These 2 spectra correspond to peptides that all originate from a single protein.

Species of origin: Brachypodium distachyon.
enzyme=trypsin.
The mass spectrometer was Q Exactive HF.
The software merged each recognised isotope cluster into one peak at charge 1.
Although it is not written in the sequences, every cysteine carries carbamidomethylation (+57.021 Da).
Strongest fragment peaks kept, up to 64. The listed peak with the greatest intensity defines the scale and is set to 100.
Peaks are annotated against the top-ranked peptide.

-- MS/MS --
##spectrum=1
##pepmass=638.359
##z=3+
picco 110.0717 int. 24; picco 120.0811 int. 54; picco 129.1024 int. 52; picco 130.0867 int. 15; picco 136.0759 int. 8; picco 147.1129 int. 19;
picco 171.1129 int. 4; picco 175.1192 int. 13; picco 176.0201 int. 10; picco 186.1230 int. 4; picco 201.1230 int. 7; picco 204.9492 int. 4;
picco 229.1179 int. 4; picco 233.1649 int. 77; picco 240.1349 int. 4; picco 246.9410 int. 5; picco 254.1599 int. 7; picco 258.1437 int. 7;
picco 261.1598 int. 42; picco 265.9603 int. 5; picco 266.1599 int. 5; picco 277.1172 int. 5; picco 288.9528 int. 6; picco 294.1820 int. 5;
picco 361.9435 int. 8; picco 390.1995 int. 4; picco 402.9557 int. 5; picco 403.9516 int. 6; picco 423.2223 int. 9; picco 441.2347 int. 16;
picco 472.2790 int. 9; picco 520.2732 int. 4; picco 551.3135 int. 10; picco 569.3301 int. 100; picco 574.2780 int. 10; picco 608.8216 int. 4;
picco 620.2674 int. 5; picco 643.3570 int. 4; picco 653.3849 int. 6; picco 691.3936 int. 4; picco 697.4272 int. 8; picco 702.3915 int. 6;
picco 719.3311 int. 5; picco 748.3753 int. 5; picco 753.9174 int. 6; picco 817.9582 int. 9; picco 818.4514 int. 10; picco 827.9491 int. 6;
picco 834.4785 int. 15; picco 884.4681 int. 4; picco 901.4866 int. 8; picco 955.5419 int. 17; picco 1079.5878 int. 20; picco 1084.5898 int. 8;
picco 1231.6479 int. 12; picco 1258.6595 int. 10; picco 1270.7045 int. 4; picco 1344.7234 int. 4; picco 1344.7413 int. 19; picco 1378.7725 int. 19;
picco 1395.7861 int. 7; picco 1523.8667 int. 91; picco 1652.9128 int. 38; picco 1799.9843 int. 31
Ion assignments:
569.3301	y5
1523.8667	y13
233.1649	a2
120.0811	imm(F)
129.1024	y1-H2O
261.1598	b2
1652.9128	y14
1799.9843	y15
110.0717	imm(H)
1079.5878	b9
147.1129	y1
1344.7413	b11
130.0867	y1-NH3
834.4785	y7
818.4514	y14-NH3++
551.3135	y5-H2O
423.2223	internal-PPVE
817.9582	y14-H2O++
472.2790	y4
697.4272	y6
254.1599	internal-PR
258.1437	y2-H2O
201.1230	internal-VE-CO
753.9174	y13-NH3++
702.3915	internal-PPLEHK
266.1599	internal-HK
294.1820	internal-PPV
277.1172	internal-FE
643.3570	b5
1270.7045	y11
229.1179	internal-VE
608.8216	b10++
390.1995	b3
Candidate: LFEPRPPLEHKPPVEK - very high

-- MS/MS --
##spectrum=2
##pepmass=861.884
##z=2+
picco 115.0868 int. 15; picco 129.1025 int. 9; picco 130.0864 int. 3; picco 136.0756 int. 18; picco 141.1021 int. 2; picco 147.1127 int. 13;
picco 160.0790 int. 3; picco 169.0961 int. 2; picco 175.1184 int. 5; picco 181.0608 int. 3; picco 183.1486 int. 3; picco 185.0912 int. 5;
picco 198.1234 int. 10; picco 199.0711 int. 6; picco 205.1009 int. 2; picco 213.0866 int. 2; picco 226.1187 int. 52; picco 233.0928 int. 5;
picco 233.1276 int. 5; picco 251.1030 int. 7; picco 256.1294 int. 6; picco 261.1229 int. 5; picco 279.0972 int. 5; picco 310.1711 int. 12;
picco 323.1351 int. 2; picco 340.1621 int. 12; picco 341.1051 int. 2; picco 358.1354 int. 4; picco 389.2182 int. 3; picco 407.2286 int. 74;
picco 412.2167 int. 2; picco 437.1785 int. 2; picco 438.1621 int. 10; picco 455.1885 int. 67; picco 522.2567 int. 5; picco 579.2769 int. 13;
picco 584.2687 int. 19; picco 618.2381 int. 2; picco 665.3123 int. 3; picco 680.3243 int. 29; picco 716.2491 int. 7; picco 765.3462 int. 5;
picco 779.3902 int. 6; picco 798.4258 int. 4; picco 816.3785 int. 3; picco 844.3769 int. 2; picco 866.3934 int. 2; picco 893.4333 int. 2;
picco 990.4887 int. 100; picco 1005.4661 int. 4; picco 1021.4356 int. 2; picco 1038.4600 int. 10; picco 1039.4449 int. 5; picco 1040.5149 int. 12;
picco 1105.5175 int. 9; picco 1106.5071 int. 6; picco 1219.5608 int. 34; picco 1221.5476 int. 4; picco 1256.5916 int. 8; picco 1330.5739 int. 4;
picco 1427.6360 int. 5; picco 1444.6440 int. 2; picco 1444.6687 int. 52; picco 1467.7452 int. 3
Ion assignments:
990.4887	y9
407.2286	y3
455.1885	internal-DPQN
1444.6687	y13
226.1187	internal-PQ
1219.5608	y11
680.3243	y6
584.2687	internal-PNVTGD
136.0756	imm(Y)
579.2769	y5
147.1127	y1
340.1621	internal-PQN
198.1234	internal-PQ-CO
1105.5175	y10
129.1025	y1-H2O
251.1030	a2
716.2491	b6-NH3
779.3902	y7
279.0972	b2
1427.6360	y13-NH3
261.1229	internal-PY
233.1276	internal-PY-CO
185.0912	internal-DP-CO
522.2567	y4
358.1354	b3-H2O
130.0864	y1-NH3
389.2182	y3-H2O
665.3123	y12-H2O++
412.2167	internal-PNVT
893.4333	y8
213.0866	internal-DP
Candidate: YDPQNDPNVTGDPYK - very high

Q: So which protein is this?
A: RRM domain-containing protein (LOC100822879, I1I596).

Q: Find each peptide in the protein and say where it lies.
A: LFEPRPPLEHKPPVEK (49-64), YDPQNDPNVTGDPYK (124-138).

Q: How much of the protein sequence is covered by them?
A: Out of 478 residues, 31; that is 6%.